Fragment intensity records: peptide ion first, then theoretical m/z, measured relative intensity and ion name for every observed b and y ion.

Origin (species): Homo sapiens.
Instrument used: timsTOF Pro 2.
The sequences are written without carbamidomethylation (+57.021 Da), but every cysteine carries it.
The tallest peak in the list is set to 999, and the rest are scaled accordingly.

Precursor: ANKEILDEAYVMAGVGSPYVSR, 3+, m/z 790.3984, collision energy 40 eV
311.171 757 y5^2+
443.225 420 b4
457.235 395 b8^2+
492.753 662 b9^2+
556.309 496 b5
574.285 732 b10^2+
611.816 420 y12^2+
621.336 140 y5
669.393 598 b6
708.367 535 y6
765.389 999 y7
864.457 248 y8
913.463 197 b8
921.479 649 y9
923.456 414 b18^2+
984.500 547 b9
992.516 630 y10
1123.556 350 y11
1147.563 414 b10
1246.631 331 b11
1448.709 293 b13

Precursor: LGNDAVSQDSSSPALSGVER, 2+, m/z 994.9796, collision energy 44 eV
403.230 62 y3
460.251 576 y4
471.220 479 b5
547.283 985 y5
570.288 437 b6
657.320 638 b7
660.367 555 y6
785.379 895 b8
828.457 999 y8
900.406 291 b9
915.489 375 y9
987.438 500 b10
1002.521 451 y10
1074.470 215 b11
1089.553 208 y11
1161.502 298 b12
1204.580 430 y12
1332.639 416 y13
1419.671 278 y14
1518.739 506 y15

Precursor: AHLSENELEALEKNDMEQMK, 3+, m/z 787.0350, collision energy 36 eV
322.187 507 b3
406.212 529 y3
409.219 455 b4
512.234 742 y8^2+
535.254 617 y4
538.262 610 b5
547.759 654 b10^2+
576.755 580 y9^2+
652.305 485 b6
666.295 529 y5
668.815 521 y11^2+
668.823 676 b12^2+
733.337 132 y12^2+
781.322 536 y6
781.348 441 b7
789.879 852 y13^2+
789.892 162 b14^2+
847.405 757 b15^2+
894.432 330 b8
895.365 617 y7
911.422 779 y15^2+
912.925 771 b16^2+
975.943 999 y16^2+
1019.459 962 y17^2+
1023.460 154 y8
1023.474 220 b9
1041.476 470 b18^2+
1076.001 228 y18^2+
1094.511 316 b10
1152.502 911 y9
1207.595 566 b11
1336.638 154 b12

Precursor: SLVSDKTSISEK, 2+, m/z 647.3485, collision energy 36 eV
300.192 924 b3
363.187 967 y3
387.224 999 b4
502.251 744 b5
563.304 202 y5
664.351 988 y6
731.393 733 b7
792.446 457 y7
818.425 829 b8
907.473 308 y8
931.509 903 b9
994.505 584 y9
1018.542 733 b10
1093.573 542 y10
1147.584 542 b11

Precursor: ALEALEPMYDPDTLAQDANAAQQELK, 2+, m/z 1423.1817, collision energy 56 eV
314.171 520 b3
385.208 503 b4
498.292 999 b5
517.298 719 y4
627.335 561 b6
645.357 644 y5
716.394 710 y6
724.388 339 b7
787.431 446 y7
901.474 462 y8
1018.491 446 b9
1133.518 396 b10
1215.596 875 y11
1286.634 314 y12
1446.646 537 b13

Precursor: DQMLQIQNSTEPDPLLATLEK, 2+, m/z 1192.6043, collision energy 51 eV
488.217 579 b4
490.287 102 y4
561.324 465 y5
616.276 999 b5
729.360 760 b6
884.545 511 y8
1096.625 534 y10
1413.747 738 y13

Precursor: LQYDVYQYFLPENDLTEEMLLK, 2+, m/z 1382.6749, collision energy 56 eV
619.309 733 b5
863.454 599 y7
910.430 333 b7
1073.494 679 b8
1333.646 679 b10
1334.651 546 y11
1431.704 533 y12
1544.788 999 y13

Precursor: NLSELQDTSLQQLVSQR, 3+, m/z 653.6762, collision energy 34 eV
390.210 999 y3
444.209 712 b4
489.278 823 y4
602.362 740 y5
730.421 814 y6
858.479 611 y7
988.458 83 b9

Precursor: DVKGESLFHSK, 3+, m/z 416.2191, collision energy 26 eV
371.204 943 y3
400.219 462 b4
516.777 999 y9^2+
518.272 934 y4
529.262 592 b5
616.294 583 b6
631.356 213 y5
718.388 657 y6
904.452 102 y8